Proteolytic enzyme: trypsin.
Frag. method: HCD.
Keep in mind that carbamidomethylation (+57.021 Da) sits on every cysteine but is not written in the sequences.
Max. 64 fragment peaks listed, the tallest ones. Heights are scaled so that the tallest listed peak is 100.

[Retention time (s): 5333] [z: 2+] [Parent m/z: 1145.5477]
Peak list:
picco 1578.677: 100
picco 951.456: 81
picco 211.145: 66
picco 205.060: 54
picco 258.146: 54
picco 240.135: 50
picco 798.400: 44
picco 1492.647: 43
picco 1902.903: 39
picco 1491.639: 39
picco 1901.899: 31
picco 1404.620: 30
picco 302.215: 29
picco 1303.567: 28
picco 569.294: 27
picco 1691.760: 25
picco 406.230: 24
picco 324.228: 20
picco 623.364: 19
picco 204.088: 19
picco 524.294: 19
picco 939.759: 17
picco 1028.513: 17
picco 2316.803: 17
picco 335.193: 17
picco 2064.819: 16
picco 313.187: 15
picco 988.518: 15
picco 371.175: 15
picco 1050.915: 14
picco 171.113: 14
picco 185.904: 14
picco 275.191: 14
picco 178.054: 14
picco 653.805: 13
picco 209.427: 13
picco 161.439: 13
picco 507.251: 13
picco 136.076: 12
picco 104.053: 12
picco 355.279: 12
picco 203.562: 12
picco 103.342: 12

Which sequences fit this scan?
VASMPLISSTCDMVSAAYASTK
Confidence: near certain
Could also be: nothing close

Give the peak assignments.
  104.053 imm M
  136.076 imm Y
  171.113 b2
  211.145 int. PL
  240.135 b3-H2O
  258.146 b3
  324.228 int. PLI
  335.193 y3
  371.175 b4-H2O
  406.230 y4
  569.294 y5
  798.400 y8
  951.456 y18^2
  1028.513 y10
  1303.567 y12
  1404.620 y13
  1491.639 y14
  1492.647 y14+i
  1578.677 y15
  1691.760 y16
  1901.899 y18
  1902.903 y18+i

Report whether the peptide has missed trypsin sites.
Zero missed sites.

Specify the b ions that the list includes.
b2 and b3.

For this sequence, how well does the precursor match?
Against the calculated m/z of 1145.5418, the error is +5.1 ppm.

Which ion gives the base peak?
mz=1578.677; ion=y15; description=the last 15 residues (SSTCDMVSAAYASTK), charge 1+